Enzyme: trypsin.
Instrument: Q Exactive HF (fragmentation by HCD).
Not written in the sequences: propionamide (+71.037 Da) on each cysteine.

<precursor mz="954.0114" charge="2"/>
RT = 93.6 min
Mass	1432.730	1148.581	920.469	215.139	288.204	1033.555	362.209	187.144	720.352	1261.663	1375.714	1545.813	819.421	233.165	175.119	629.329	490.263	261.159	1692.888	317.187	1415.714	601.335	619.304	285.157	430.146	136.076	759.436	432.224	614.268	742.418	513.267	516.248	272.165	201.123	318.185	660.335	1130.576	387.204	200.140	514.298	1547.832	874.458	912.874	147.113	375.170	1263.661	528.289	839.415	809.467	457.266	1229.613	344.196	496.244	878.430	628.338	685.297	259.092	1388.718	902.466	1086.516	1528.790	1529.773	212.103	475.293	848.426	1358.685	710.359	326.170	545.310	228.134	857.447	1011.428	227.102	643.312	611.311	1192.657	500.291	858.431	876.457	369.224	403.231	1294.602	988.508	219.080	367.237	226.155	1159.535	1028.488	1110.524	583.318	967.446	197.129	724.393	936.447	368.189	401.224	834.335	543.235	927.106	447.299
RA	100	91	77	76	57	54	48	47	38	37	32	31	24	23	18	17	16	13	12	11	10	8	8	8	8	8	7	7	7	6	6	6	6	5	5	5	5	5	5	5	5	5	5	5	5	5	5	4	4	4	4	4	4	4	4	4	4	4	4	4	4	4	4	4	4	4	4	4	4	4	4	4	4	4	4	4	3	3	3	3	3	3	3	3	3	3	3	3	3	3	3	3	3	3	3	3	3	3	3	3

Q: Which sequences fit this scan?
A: TLFLGNLDITVTESDLR (99%)

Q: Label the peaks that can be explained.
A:
y1 +R: 175.119
y2 +L: 288.204
y3 +D: 403.231
y4 +S: 490.263
y5 +E: 619.304
y6 +T: 720.352
y7 +V: 819.421
y8 +T: 920.469
y9 +I: 1033.555
y10 +D: 1148.581
y11 +L: 1261.663
y12 +N: 1375.714
y13 +G: 1432.730
y14 +L: 1545.813
y15 +F: 1692.888
b2 +TL: 215.139
b3 +F: 362.209
b4 +L: 475.293
b7 +GNL: 759.436
y8-18: 902.466
y10-18: 1130.576
y12-17: 1358.685
y13-17: 1415.714
y14-17: 1528.790
b2-18: 197.129
b3-18: 344.196
b5-18: 514.298
b6-17: 629.329
b7-17: 742.418
b8-17: 857.447
a2: 187.144
a4: 447.299
internal NL-28: 200.140
internal TV: 201.123
internal NL: 228.134
internal LF-28: 233.165
internal LF: 261.159
internal LGN: 285.157
internal FLGN: 432.224

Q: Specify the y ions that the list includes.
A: y1, y2, y3, y4, y5, y6, y7, y8, y9, y10, y11, y12, y13, y14 and y15.

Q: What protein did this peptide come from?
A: RNA-binding protein 15 (RBM15, Q96T37), residues 375 to 391.

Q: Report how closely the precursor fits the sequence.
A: Error +1.8 ppm vs. calculated m/z 954.0097.

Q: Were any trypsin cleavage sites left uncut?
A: Zero missed sites.